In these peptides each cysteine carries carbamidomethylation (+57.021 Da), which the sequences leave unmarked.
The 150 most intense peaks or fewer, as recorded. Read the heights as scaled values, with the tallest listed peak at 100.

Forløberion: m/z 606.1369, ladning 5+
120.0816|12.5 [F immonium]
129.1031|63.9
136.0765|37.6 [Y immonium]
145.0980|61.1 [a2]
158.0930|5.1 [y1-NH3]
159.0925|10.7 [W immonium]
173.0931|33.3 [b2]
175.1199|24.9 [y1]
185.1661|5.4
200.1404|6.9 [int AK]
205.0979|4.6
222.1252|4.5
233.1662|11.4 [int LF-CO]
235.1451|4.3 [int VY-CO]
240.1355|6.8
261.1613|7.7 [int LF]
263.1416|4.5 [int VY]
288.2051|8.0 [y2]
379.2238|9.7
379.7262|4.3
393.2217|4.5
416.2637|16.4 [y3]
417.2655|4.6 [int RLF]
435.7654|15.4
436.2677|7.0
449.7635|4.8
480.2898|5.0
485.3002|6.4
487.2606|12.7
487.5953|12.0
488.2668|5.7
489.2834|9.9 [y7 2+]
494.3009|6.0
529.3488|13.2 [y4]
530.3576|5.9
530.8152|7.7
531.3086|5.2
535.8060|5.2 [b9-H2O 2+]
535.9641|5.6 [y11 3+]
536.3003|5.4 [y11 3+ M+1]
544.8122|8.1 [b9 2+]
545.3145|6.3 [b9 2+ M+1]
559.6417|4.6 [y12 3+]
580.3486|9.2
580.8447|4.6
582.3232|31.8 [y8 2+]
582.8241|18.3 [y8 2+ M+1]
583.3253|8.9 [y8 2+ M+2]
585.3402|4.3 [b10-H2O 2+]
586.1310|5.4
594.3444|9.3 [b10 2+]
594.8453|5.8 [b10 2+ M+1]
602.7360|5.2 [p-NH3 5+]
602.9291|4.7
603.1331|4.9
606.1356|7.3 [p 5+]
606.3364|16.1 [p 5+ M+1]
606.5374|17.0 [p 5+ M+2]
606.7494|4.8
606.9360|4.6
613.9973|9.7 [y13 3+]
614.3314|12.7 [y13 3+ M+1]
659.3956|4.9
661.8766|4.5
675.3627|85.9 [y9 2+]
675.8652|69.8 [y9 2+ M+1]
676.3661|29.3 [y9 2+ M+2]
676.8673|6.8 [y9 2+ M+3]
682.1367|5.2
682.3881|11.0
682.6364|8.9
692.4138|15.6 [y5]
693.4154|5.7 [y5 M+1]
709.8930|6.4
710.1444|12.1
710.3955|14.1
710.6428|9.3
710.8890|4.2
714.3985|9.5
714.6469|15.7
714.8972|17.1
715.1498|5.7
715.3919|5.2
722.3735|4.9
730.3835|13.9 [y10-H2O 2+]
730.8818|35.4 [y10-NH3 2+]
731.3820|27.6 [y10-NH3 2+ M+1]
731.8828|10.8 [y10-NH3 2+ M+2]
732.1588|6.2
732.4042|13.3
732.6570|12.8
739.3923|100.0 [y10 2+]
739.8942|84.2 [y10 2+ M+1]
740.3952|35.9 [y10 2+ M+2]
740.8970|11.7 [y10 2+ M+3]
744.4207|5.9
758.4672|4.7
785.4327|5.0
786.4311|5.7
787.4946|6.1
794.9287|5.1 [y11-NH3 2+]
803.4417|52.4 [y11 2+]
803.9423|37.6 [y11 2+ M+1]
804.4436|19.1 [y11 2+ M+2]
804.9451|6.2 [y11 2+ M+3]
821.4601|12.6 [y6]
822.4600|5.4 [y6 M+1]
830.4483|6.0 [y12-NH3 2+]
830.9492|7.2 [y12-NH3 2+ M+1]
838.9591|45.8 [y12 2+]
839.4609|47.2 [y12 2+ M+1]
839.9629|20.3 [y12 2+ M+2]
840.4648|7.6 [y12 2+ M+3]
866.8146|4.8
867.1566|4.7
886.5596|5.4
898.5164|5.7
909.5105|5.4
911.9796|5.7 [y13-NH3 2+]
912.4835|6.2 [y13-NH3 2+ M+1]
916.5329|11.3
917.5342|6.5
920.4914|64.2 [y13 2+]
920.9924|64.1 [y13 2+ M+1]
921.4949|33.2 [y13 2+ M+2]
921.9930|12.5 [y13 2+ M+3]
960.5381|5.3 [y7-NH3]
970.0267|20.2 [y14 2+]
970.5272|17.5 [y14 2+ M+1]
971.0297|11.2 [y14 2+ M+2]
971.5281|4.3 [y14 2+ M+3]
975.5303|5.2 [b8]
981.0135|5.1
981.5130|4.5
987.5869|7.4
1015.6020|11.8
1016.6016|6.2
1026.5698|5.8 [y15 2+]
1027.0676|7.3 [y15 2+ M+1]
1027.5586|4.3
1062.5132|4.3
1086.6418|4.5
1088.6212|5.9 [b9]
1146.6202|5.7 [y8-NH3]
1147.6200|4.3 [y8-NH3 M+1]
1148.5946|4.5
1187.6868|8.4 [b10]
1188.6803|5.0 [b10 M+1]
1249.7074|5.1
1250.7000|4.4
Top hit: TAEKERLFLVYAKQWWREYLQIR (very high, 99%)
Formula: C143H216N38O35
Calculated monoisotopic mass: 3025.6290 Da
Precursor error: +6.3 ppm
Intensity explained: 74%
Cleavages seen: 16 of 22
Taxon: Homo sapiens
Measured neutral mass: 3025.648 Da
Stretches of unproven order: T1-A2, E3-F8

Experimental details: The biological material was derived from Homo sapiens. The digesting enzyme was trypsin. The data were collected using HCD fragmentation.